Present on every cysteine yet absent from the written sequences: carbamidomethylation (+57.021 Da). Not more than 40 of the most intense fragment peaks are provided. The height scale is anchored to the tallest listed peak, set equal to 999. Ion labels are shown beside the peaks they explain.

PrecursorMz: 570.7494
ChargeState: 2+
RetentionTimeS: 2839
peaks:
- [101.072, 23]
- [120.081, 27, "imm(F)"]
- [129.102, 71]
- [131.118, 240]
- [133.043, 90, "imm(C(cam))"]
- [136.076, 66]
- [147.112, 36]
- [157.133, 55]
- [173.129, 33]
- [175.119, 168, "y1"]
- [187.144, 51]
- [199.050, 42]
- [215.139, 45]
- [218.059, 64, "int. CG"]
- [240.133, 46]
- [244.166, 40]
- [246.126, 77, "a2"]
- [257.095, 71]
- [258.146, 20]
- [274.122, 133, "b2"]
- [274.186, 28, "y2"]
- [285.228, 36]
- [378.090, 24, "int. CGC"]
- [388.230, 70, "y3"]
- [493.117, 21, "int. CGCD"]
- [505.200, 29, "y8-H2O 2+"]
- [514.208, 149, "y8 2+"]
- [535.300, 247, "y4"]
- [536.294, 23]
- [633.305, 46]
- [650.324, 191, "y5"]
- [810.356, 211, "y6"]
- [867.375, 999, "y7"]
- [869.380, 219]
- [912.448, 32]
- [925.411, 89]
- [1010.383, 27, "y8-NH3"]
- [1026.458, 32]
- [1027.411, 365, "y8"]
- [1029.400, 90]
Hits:
- ICGCDFNVR (0.99)
Elemental formula: C46H73N15O15S2; Theoretical neutral mass: 1139.4852 Da; Intensity explained: 67%; Bonds covered: 8 of 8; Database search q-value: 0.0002; Protein match: GH18077p (Dmel\CG6614, Q9VKG0); Position in protein: 573-581; Taxon: Drosophila melanogaster; Order taken from the database: none

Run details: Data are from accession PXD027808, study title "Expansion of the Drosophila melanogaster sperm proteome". The sample was obtained from Drosophila melanogaster. Recorded for this sample: strain: w1118; material: sperm from seminal vesicles; time: 7 days old; medium: cornmeal medium. enzyme=trypsin. The data come from Q Exactive.